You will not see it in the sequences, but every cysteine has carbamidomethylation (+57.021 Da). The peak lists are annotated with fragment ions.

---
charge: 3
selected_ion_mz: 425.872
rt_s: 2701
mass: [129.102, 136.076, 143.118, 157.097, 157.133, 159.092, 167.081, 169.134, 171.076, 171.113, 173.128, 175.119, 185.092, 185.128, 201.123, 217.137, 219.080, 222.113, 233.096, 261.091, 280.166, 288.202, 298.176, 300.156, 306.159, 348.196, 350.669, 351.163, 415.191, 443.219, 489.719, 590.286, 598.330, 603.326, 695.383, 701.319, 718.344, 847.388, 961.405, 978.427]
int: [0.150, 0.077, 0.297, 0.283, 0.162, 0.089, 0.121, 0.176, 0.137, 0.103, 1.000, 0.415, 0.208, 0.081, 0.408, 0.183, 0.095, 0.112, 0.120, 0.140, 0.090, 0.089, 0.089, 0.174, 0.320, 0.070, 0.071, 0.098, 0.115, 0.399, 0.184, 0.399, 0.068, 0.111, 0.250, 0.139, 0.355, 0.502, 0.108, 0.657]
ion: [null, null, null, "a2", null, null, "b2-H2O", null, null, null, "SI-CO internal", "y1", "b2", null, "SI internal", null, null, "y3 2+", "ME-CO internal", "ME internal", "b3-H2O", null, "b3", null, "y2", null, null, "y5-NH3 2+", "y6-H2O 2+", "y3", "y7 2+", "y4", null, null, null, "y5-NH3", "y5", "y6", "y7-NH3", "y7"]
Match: PSIMEQFHMR [high]
PTMs: none | Calculated mass: 1274.5900 Da | Share of listed intensity explained: 72% | Backbone bonds with an ion: 8 of 9 | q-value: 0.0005 | Protein: Gamma-crystallin S (CRYGS, P22914) | Residues: 116-125 | Taxon: Homo sapiens | Measured neutral mass: 1274.594 Da | Peptide ends: one end was not made by the enzyme | Order taken from the database: P1-S2

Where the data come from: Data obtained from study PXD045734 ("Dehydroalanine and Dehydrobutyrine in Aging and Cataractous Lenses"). Source organism: Homo sapiens. Experimental condition: material: lens fiber cells; extract: urea-insoluble fraction; lens region: cortex. Proteolysis: trypsin. Acquired on Q Exactive with HCD.